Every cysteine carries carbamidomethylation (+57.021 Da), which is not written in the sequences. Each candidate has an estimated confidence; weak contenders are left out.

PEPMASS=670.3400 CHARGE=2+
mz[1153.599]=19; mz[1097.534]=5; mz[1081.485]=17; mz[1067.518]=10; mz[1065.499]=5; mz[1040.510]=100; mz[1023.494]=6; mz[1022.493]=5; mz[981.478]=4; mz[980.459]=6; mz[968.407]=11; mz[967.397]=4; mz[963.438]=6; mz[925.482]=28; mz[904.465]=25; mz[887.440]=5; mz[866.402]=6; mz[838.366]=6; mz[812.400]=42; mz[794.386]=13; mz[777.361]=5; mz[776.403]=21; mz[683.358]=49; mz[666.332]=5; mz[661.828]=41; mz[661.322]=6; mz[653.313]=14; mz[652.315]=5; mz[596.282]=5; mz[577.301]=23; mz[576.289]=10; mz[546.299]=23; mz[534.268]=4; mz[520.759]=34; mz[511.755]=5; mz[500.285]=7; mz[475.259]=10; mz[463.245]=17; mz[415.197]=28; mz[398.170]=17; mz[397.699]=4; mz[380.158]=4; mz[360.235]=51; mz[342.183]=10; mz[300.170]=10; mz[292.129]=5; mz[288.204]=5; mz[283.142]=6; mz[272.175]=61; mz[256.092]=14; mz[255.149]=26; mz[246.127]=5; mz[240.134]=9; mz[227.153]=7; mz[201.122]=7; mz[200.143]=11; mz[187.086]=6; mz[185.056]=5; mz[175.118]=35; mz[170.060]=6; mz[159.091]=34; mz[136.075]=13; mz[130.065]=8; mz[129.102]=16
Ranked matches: {"WLDIEHADGKR": 0.99}
Modifications: none
Chemical formula: C59H90N18O18
Precursor mass error: -1.9 ppm
Intensity explained: 65%
Backbone bonds with an ion: 9 of 10
Protein: Neutral alpha-glucosidase AB (GANAB, Q14697)
Protein positions: 427-437
Taxon: Homo sapiens
Assigned peaks: imm W at 159.09, y1 at 175.12, a2 at 272.18, b2 at 300.17, y6 2+ at 342.18, y3 at 360.24, b6 2+ at 397.70, b3 at 415.20, y8 2+ at 463.25, y4 at 475.26, y9-H2O 2+ at 511.76, y9 2+ at 520.76, y5 at 546.30, y10 2+ at 577.30, p-NH3 2+ at 661.83, y6-NH3 at 666.33, y6 at 683.36, b6 at 794.39, y7 at 812.40, y8 at 925.48, y9-H2O at 1022.49, y9-NH3 at 1023.49, y9 at 1040.51, y10 at 1153.60

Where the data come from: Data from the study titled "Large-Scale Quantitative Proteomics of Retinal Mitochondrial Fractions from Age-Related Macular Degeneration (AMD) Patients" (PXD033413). Source organism: Homo sapiens. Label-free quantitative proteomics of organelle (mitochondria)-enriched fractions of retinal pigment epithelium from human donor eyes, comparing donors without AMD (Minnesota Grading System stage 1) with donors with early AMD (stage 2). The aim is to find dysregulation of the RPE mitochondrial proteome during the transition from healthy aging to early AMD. Experimental condition: material: retinal pigment epithelium, organelle-enriched fraction; clinical group: early AMD (Minnesota Grading System stage 2). Proteins were subjected to digestion with trypsin. What were the spectra measured on? Orbitrap Fusion Lumos.